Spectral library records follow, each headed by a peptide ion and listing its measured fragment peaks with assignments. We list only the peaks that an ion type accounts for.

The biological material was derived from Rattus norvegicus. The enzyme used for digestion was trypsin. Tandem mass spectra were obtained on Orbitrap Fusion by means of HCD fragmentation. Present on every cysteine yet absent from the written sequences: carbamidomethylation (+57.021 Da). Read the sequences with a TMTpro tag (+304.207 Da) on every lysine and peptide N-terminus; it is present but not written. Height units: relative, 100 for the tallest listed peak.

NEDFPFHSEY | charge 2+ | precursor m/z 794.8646
120.081 18 = imm(F)
189.087 7 = int. SE-CO
197.103 3 = int. HS-CO
207.088 5 = int. HS-H2O
217.082 6 = int. SE
217.134 6 = int. FP-CO
225.098 24 = int. HS
245.128 3 = int. FP
285.135 9 = int. FH
305.215 15 = cleaved tag
336.130 4 = int. HSE-H2O
354.141 8 = int. HSE
382.188 9 = int. PFH
419.257 12 = b1
469.219 4 = int. PFHS
517.204 14 = y4-H2O
535.214 20 = y4
548.300 13 = b2
596.291 12 = b7 2+
598.262 4 = int. PFHSE
630.802 7 = b8-H2O 2+
639.807 5 = b8 2+
663.327 100 = b3
761.325 4 = y6-H2O
779.335 9 = y6
782.400 18 = a4
792.384 4 = b4-H2O
810.395 89 = b4
907.447 16 = b5
926.404 4 = y7
1026.521 27 = a6
1054.515 46 = b6
Probability: 0.99

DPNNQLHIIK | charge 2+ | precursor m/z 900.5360
305.214 58 = cleaved tag
326.146 11 = int. PNN
392.247 9 = a1
420.241 100 = b1
451.320 99 = y1
454.204 10 = int. PNNQ
562.292 8 = b7 2+
564.404 38 = y2
677.487 27 = y3
690.917 11 = y9 2+
704.347 26 = int. PNNQLH
745.380 13 = b4
814.547 36 = y4
873.438 14 = b5
927.632 8 = y5
958.526 8 = a6
986.523 15 = b6
1123.580 31 = b7
1236.662 13 = b8
1380.825 28 = y9
Probability: 0.99

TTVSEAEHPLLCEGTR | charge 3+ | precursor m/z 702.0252
175.119 14 = y1
333.188 17 = y3
507.310 16 = b2
606.378 20 = b3
622.261 14 = y5
693.410 14 = b4
735.345 17 = y6
822.453 24 = b5
848.429 12 = y7
893.490 23 = b6
945.482 100 = y8
1022.532 31 = b7
Probability: 0.99

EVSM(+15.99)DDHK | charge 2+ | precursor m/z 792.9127
305.214 19 = cleaved tag
406.262 7 = a1
434.257 27 = b1
451.320 34 = y1
505.331 6 = a2
533.325 14 = b2
570.368 3 = y2-H2O
588.379 50 = y2
592.362 5 = a3
620.357 8 = b3
703.405 18 = y3
760.913 100 = parent-CH4SO 2+
818.423 14 = b5-CH4SO
882.421 4 = b5
901.469 6 = y5-CH4SO
933.448 28 = b6-CH4SO
988.501 7 = y6-CH4SO
997.445 8 = b6
1070.506 7 = b7-CH4SO
1087.570 5 = y7-CH4SO
Probability: 0.99

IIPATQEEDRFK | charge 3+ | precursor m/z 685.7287
305.214 26 = cleaved tag
377.748 25 = y3 2+
390.303 29 = a1
418.298 100 = b1
435.261 14 = y4 2+
451.320 25 = y1
499.783 4 = y5 2+
503.388 8 = a2
531.382 72 = b2
598.388 12 = y2
699.473 8 = b4
737.462 7 = y3-NH3
754.489 13 = y3
762.902 45 = y10 2+
800.520 4 = b5
819.444 19 = y11 2+
1255.660 4 = y7
1356.709 5 = y8
1427.743 5 = y9
1507.772 5 = y10-NH3
1524.797 61 = y10
1637.882 9 = y11
Probability: 0.99